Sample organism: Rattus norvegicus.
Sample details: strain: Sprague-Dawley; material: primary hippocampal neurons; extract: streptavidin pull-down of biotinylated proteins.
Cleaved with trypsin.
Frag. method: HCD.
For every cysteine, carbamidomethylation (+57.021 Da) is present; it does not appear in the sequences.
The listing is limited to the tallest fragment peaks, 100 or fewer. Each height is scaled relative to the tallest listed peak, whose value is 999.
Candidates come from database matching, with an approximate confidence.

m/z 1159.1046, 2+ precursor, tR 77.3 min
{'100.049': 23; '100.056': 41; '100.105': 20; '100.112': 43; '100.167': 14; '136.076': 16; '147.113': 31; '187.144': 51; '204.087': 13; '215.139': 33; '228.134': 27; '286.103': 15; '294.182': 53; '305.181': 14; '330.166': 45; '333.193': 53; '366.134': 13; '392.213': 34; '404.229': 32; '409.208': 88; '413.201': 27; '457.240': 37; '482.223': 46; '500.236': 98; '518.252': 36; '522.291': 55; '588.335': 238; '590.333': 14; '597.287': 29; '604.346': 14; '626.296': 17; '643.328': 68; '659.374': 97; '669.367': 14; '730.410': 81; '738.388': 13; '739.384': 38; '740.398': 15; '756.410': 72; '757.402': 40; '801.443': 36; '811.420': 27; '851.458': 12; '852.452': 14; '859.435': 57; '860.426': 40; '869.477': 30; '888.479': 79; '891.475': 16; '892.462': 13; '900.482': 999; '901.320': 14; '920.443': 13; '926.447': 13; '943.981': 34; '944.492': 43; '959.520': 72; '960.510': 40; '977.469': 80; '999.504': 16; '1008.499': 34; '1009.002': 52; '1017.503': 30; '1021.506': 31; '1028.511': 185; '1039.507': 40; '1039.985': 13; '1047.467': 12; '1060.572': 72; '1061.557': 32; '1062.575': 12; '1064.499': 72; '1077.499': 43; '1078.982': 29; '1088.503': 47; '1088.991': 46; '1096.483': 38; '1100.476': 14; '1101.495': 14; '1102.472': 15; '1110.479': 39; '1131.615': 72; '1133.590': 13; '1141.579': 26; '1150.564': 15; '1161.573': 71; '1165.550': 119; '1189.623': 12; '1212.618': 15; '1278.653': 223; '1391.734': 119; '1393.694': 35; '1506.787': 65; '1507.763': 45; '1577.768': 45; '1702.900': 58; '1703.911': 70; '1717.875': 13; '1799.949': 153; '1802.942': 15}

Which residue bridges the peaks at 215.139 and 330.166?
A gap of 115.027 fits aspartate (D), residue mass 115.027.

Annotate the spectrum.
147.11 = y(1); 305.18 = y(3); 392.21 = y(4); 588.34 = y(6); 659.37 = y(7); 730.41 = y(8); 801.44 = y(9); 888.48 = y(10); 959.52 = y(11); 1060.57 = y(12); 1131.62 = y(13); 1278.65 = y(14); 1391.73 = y(15); 1506.79 = y(16); 1702.90 = y(18); 1799.95 = y(19); 900.48 = y(19)²⁺; 215.14 = b(2); 330.17 = b(3); 518.25 = b(5); 811.42 = b(8); 926.45 = b(9); 891.48 = y(19)-H2O²⁺; 413.20 = b(4)-H2O; 500.24 = b(5)-H2O; 597.29 = b(6)-H2O; 1021.51 = b(10)-H2O; 187.14 = a(2); 294.18 = internal PPV; 409.21 = internal PPVD; 522.29 = internal PPVDI; 1703.91 = y(18) M+1

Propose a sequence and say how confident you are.
TIDTSPPVDIFATASAAAPVSSAK (confidence 99%)